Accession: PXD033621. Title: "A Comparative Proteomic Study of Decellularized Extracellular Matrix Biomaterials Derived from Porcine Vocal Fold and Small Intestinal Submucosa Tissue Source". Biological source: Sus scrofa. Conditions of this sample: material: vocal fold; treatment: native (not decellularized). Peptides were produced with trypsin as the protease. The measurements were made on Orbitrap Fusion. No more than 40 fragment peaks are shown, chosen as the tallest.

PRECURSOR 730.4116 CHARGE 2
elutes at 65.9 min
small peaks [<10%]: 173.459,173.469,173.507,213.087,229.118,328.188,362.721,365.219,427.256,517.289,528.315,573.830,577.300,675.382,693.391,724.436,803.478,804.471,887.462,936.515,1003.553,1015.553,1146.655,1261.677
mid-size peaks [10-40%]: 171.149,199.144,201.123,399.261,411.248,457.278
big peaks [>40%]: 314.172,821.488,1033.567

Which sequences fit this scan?
VVDIPDPPVAPNVK 0.99

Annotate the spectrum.
y4 at 457.278, y5 at 528.315, y7 at 724.436, y7^2 at 362.721, y8 at 821.488, y8^2 at 411.248, y9 at 936.515, y10 at 1033.567, y10^2 at 517.289, y11 at 1146.655, y11^2 at 573.830, y12 at 1261.677, b2 at 199.144, b3 at 314.172, b4 at 427.256, b10 at 1003.553, y10-H2O at 1015.553, a2 at 171.149, a4 at 399.261, int DI-CO at 201.123, int PD at 213.087, int DI at 229.118, int VDI at 328.188, int PPVA at 365.219, int PDPPVA at 577.300

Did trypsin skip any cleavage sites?
It has none.

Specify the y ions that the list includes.
y4, y5, y7, y8, y9, y10, y11 and y12.